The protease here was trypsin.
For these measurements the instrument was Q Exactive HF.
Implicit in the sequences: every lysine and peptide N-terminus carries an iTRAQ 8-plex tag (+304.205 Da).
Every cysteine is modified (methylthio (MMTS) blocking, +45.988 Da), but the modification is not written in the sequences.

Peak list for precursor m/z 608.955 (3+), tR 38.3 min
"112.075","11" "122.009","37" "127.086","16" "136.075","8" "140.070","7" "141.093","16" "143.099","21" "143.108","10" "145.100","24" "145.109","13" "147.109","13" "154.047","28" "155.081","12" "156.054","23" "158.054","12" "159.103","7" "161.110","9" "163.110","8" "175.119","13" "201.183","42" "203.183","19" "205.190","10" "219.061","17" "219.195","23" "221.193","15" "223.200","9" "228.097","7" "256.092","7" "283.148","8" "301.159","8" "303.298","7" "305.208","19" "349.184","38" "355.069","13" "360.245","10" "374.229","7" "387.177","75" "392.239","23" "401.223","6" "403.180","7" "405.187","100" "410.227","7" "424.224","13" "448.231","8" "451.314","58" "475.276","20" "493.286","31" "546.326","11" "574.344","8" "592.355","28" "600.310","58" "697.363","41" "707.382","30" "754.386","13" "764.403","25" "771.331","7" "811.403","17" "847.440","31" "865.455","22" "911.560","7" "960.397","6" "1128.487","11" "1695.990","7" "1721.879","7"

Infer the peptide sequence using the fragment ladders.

Charge 3+ and m/z 608.955 put the neutral mass of the precursor at 1823.843 Da.

y-ion ladder, read starting at the C-terminus, from H2O plus a proton (19.018):
y1 451.314: +432.296 = K(+304.21)
y2 600.310: +148.996 = C(+45.99)
y3 697.363: +97.053 = P
y4 754.386: +57.023 = G
y5 811.403: +57.017 = G
y6 960.397: +148.994 = C(+45.99)
Last y -> MH+ (whole peptide): 864.45 = unidentified residues

b series (read from the N-terminus; start 1.007, a proton):
b1 392.239: +391.232 = S with the terminal +304.21
b2 493.286: +101.047 = T
b3 592.355: +99.069 = V
b4 707.382: +115.027 = D
b5 764.403: +57.021 = G
b6 865.455: +101.052 = T
b? 1128.487: +263.032 = a gap that may be C(+45.99) + N (this step gives no order)
MH+ - H2O - last b ion: 678.35 = unidentified residues

STVDGTCGGPCK matches; calculated mass 1823.850 Da.

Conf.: 0.99
Annotated peaks:
451.314 y1
600.310 y2
697.363 y3
349.184 y3 2+
754.386 y4
811.403 y5
960.397 y6
392.239 b1
493.286 b2
592.355 b3
707.382 b4
764.403 b5
865.455 b6
1128.487 b9
475.276 b2-H2O
574.344 b3-H2O
847.440 b6-H2O
305.208 intact tag